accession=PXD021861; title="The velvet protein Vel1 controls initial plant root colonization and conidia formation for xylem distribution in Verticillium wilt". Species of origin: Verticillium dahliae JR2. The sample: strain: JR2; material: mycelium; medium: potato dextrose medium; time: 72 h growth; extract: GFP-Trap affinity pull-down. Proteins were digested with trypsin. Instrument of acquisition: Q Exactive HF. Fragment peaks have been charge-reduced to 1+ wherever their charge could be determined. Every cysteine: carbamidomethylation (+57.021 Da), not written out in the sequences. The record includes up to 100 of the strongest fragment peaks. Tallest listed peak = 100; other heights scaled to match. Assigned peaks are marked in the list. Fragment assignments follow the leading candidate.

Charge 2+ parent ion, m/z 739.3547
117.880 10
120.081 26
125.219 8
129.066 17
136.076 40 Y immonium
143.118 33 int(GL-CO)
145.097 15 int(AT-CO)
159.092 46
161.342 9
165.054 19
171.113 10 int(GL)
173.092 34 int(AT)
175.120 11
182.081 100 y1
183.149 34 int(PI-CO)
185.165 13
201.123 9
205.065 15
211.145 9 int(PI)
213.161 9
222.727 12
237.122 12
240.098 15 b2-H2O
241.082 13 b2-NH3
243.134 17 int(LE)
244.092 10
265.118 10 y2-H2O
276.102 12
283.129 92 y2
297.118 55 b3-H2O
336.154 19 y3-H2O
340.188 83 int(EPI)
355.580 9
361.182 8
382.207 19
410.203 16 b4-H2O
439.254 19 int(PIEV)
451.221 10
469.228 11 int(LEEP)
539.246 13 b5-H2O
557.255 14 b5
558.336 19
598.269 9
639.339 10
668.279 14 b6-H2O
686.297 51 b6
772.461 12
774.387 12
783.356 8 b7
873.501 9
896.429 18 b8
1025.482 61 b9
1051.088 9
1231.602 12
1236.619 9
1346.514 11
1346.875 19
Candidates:
- EQGLEEPIEVATY (0.99)
Mods: none
Elemental formula: C65H100N14O25
Monoisotopic mass: 1476.6984 Da
Precursor error: -2.4 ppm
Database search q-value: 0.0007
Protein match: Pyruvate decarboxylase (BJF96_g10023, A0A2J8D0J1)
Residues: 6-18
Species: Verticillium dahliae
Specificity: one end was not made by the enzyme
Order taken from the database: E1-E5, V10-A11